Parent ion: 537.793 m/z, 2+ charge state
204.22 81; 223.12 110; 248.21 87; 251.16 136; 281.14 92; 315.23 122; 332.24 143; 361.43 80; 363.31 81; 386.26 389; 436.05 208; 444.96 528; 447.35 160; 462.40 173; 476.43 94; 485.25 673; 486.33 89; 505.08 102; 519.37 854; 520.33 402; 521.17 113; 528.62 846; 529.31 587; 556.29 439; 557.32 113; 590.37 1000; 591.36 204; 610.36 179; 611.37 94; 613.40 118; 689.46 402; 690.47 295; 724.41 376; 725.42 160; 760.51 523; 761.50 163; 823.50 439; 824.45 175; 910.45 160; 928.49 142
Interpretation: DAQAVAGTLTK
How sure: very strong
Runners-up: none in contention
PTMs: none; Elemental formula: C45H79N13O17; Calculated monoisotopic mass: 1073.5717 Da; Matched intensity: 67%; Bond coverage: 9 of 10; Measured neutral mass: 1073.571 Da
Annotated peaks: 590.37 = y6 | 519.37 = y5 | 528.62 = precursor-H2O 2+ | 485.25 = b5 | 444.96 = y9 2+ | 760.51 = y8 | 556.29 = b6 | 520.33 = y5 iso1 | 689.46 = y7 | 386.26 = b4 | 591.36 = y6 iso1 | 462.40 = y4 | 761.50 = y8 iso1 | 910.45 = b10-H2O | 928.49 = b10 | 315.23 = b3 | 613.40 = b7 | 557.32 = b6 iso1 | 486.33 = b5 iso1 | 248.21 = y2 | 361.43 = y3

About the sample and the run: Species listed for the study: Bathymodiolus thermophilus and Bathymodiolus azoricus. The sample: material: gill tissue. The digesting enzyme was trypsin. Low-resolution MS/MS; allow 0.5 m/z on fragment masses.